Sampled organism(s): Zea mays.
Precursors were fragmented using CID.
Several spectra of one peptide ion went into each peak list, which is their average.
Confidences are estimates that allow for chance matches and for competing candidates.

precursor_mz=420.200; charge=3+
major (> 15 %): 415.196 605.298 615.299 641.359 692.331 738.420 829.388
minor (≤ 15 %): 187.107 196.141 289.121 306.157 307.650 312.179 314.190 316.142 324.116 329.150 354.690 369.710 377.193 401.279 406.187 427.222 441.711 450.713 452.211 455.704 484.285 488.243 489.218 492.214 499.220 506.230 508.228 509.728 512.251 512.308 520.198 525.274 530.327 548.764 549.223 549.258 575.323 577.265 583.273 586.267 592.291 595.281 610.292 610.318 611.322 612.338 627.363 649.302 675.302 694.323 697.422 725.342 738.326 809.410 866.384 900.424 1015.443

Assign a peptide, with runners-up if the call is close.
SGVDAHSVEAMR
Probability correct: 99%
Alternatives: none close

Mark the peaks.
306.157  y2+ +MR
377.193  y3+ +A
506.230  y4+ +E
605.298  y5+ +V
692.331  y6+ +S
829.388  y7+ +H
415.196  y7++
900.424  y8+ +A
450.713  y8++
1015.443  y9+ +D
508.228  y9++
586.267  y11++ +GV
289.121  y2-NH3+
489.218  y4-NH3+
675.302  y6-NH3+
406.187  y7-H2O++
499.220  y9-H2O++
548.764  y10-H2O++
549.258  y10-NH3++
577.265  y11-H2O++
549.223  b6-H2O+
187.107  int(SV)
316.142  int(SVE)